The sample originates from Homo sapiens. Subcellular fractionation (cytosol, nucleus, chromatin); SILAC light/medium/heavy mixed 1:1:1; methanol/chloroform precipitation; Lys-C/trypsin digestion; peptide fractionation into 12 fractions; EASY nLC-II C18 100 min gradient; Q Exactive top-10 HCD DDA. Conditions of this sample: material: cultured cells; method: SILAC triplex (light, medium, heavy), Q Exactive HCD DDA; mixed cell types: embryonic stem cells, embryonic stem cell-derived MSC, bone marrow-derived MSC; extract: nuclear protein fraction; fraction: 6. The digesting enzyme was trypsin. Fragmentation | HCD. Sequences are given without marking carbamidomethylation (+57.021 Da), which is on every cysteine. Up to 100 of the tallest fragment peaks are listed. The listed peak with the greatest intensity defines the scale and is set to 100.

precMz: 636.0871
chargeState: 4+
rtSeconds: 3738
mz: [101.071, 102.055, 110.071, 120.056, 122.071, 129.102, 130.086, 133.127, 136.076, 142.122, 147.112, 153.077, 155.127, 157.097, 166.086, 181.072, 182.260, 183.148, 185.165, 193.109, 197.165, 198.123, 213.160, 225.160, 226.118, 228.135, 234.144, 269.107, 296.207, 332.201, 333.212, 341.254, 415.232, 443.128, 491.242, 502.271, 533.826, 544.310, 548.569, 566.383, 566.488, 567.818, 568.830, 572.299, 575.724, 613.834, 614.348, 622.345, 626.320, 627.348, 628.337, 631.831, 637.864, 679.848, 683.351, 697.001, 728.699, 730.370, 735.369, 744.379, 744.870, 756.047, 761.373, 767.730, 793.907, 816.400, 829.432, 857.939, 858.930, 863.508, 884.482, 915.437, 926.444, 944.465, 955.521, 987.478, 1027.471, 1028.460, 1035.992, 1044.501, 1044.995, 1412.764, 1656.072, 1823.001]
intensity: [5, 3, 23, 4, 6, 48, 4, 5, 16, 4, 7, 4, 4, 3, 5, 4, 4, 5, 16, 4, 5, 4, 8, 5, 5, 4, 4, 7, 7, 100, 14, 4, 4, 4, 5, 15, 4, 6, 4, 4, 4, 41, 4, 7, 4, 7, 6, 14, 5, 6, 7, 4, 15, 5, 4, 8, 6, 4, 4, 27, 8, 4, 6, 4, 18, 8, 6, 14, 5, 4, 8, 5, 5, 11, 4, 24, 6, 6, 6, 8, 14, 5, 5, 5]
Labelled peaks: y(1) 147.112 | y(2) 234.144 | y(5) 491.242 | y(12)^2+ 622.345 | y(12)^3+ 415.232 | y(13)^2+ 679.848 | y(14)^2+ 744.379 | y(15)^2+ 793.907 | y(16)^2+ 829.432 | y(17)^2+ 857.939 | y(17)^3+ 572.299 | y(18)^2+ 915.437 | y(20)^2+ 987.478 | y(21)^2+ 1044.501 | b(3) 341.254 | b(9) 884.482 | b(10) 955.521 | y(1)-H2O 129.102 | y(1)-NH3 130.086 | y(12)-NH3^2+ 613.834 | y(14)-H2O^2+ 735.369 | y(21)-NH3^2+ 1035.992 | b(2)-NH3 225.160 | parent-NH3^4+ 631.831 | GAV internal 228.135 | imm E 102.055 | y(21)^2+ 13C 1044.995
Shortlist:
#1 KLVINSGN(deam)GAVEDRKPSGLNGEASK - 98%
Calculated mass: 2540.3194 Da | Mass error: -0.1 ppm | Matched intensity: 35% | Source protein: CD44 antigen (CD44, P16070) | Residues: 681-705 | Neutral mass: 2540.319 Da